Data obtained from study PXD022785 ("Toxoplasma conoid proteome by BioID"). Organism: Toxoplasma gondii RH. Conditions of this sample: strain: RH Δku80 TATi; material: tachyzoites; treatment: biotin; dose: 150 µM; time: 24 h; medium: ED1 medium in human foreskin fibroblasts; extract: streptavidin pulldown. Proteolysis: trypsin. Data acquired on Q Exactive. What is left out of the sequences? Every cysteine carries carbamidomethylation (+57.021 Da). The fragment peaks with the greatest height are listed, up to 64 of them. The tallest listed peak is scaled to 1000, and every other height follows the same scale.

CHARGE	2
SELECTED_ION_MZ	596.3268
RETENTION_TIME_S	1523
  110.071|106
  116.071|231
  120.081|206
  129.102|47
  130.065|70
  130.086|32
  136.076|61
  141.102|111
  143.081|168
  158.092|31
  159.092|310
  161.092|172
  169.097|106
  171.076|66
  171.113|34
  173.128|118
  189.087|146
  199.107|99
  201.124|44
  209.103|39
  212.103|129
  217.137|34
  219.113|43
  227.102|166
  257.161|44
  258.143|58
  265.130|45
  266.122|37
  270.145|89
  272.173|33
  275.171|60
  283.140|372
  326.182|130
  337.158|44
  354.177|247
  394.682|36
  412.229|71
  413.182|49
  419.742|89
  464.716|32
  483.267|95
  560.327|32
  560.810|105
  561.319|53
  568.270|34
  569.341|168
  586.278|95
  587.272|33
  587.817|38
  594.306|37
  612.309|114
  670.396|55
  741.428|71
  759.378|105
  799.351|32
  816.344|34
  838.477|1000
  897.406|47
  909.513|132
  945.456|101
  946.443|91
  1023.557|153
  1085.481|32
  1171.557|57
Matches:
1. APNAPATPISPR (confidence 0.99)
Precursor mass error: -1.4 ppm
Backbone bonds with an ion: 7 of 11
Source protein: Nuclear transport factor 2 (Ntf2) domain-containing protein (BN1205_103690, B9PP21)
Taxon: Toxoplasma gondii
Observed mass: 1190.639 Da
Order not shown by the fragments: A6-T7, P8-S10, P11-R12
Ions assigned: a2 (141.10), y1-NH3 (158.09), b2 (169.10), int. TP-CO (171.11), int. IS-CO (173.13), int. TP (199.11), int. IS (201.12), int. PN (212.10), b3-H2O (265.13), int. PAT (270.15), y2 (272.17), b3 (283.14), a4 (326.18), b4 (354.18), y8 2+ (419.74), y11 2+ (560.81), y5 (569.34), parent-NH3 2+ (587.82), y7 (741.43), y8 (838.48), y9 (909.51), y10 (1023.56)